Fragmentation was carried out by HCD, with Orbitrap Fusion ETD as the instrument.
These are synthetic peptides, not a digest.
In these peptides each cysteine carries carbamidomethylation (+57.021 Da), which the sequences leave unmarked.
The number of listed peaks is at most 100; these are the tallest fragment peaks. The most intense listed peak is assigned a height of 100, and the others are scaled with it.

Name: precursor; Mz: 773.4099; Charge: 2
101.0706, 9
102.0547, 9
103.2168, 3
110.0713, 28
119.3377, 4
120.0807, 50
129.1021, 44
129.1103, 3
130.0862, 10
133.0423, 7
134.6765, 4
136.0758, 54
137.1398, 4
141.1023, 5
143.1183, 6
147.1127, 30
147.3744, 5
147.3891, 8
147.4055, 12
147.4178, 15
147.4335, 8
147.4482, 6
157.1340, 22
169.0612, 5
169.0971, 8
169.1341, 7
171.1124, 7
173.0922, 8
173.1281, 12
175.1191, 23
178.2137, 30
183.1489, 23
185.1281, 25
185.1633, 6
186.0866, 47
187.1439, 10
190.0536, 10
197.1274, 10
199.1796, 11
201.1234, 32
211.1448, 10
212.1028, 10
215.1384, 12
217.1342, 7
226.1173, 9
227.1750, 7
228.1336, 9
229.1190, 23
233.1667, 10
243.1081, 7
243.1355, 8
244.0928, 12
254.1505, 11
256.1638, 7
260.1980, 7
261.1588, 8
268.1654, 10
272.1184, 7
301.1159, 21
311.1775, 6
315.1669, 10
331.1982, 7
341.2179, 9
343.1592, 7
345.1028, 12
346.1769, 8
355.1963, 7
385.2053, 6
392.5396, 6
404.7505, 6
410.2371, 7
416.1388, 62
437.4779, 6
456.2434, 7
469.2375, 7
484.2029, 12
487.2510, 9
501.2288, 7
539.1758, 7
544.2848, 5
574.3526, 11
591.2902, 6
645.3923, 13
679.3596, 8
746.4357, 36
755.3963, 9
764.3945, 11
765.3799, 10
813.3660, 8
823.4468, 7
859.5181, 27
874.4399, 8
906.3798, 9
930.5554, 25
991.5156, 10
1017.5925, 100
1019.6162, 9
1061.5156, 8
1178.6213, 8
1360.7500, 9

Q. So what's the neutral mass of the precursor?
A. Neutral mass = 2 × (m/z − 1.00728) = 1544.805 Da.

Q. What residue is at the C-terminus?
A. Lysine, symbol K.

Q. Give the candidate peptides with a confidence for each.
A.
  ANDDISALTASNLLK (0.99)

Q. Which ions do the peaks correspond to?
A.
129.1021 y1-H2O
130.0862 y1-NH3
147.1127 y1
169.0612 b2-NH3
186.0866 b2
260.1980 y2
301.1159 b3
315.1669 int. SNL
341.2179 int. NLL
345.1028 int. NDD
416.1388 b4
574.3526 y5
645.3923 y6
746.4357 y7
764.3945 precursor-H2O(2+)
859.5181 y8
930.5554 y9
1017.5925 y10
1360.7500 y13

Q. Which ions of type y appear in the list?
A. y1, y2, y5, y6, y7, y8, y9, y10 and y13.

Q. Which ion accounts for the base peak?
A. Assignment for m/z 1017.5925: y10, i.e. the last 10 residues (SALTASNLLK), charge 1+.

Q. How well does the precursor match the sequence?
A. The theoretical m/z is 773.4096, which gives an error of +0.4 ppm.